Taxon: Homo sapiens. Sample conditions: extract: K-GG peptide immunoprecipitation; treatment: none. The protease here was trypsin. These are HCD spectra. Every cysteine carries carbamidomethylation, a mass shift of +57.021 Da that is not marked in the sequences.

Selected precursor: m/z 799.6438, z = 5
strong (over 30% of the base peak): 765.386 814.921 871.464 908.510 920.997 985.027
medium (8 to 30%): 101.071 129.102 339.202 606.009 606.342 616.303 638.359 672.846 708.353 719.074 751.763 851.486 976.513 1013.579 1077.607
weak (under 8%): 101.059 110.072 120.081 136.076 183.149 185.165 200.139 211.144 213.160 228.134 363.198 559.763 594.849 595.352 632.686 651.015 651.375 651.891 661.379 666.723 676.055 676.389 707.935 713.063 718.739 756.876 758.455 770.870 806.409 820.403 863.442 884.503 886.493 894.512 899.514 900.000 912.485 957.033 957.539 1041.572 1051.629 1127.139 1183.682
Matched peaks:
363.20 → y3
559.76 → y10++
616.30 → y11++
672.85 → y12++
765.39 → y14++
814.92 → y15++
871.46 → y16++
921.00 → y17++
985.03 → y18++
1041.57 → y19++
213.16 → b2
1051.63 → b9
594.85 → b10++
707.94 → b12++
758.46 → b13++
851.49 → b15++
908.51 → b16++
606.01 → b16+++
957.03 → b17++
638.36 → b17+++
1013.58 → b18++
676.06 → b18+++
1077.61 → b19++
718.74 → b19+++
1127.14 → b20++
751.76 → b20+++
1183.68 → b21++
756.88 → y14-NH3++
806.41 → y15-NH3++
912.49 → y17-NH3++
976.51 → y18-NH3++
900.00 → b16-NH3++
185.17 → a2
183.15 → int(PL-CO)
200.14 → int(QV-CO)
211.14 → int(PL)
228.13 → int(QV)
339.20 → int(PLQ)
101.07 → imm Q
110.07 → imm H
120.08 → imm F
595.35 → b10++ isotope
606.34 → b16+++ isotope
676.39 → b18+++ isotope
719.07 → b19+++ isotope
957.54 → b17++ isotope
First choice: IVKHAFEIIHLLTGENPLQVLVNAIINSGPREDSTR (confident, 99%)
Modifications: none; Formula: C178H293N51O53; Theoretical neutral mass: 3993.1800 Da; Error: +0.7 ppm; Protein match: Small ribosomal subunit protein uS7 (RPS5, P46782); Location: 92-127; Order taken from the database: I1-V2, K3-I9, G14-E15, N23-A24, N27-D33, S34-R36